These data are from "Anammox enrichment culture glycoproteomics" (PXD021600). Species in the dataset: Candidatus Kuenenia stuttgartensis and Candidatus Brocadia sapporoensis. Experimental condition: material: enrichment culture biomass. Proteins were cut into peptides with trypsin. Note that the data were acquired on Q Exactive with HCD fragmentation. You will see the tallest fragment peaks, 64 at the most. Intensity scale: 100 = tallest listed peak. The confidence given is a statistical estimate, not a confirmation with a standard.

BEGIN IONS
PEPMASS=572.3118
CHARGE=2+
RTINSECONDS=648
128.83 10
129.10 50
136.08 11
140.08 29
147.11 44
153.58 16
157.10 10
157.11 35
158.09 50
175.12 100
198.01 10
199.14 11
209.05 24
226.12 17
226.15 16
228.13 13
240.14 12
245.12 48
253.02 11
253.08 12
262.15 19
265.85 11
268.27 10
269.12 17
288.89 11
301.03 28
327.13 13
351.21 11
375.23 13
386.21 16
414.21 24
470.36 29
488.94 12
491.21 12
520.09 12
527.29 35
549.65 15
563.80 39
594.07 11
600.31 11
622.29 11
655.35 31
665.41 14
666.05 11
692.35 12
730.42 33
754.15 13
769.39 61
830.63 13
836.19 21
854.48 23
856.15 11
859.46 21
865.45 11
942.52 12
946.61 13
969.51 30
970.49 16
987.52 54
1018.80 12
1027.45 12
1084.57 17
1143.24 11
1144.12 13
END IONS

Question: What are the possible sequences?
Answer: RQELQNISR
How sure: near certain, 99%

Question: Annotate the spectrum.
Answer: y1-H2O at 157.11; y1-NH3 at 158.09; y1 at 175.12; int NI at 228.13; y2-NH3 at 245.12; y2 at 262.15; y3 at 375.23; a3 at 386.21; b3 at 414.21; b4 at 527.29; precursor-NH3(2+) at 563.80; y5-NH3 at 600.31; b5 at 655.35; y6 at 730.42; b6 at 769.39; y7 at 859.46; b7-NH3 at 865.45; b8 at 969.51; y8-NH3 at 970.49; y8 at 987.52

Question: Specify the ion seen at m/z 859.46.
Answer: The peak at m/z 859.46 belongs to y7, i.e. the last 7 residues (ELQNISR), charge 1+.

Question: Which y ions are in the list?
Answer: y1, y2, y3, y6, y7 and y8.

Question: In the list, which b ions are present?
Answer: b3, b4, b5, b6 and b8.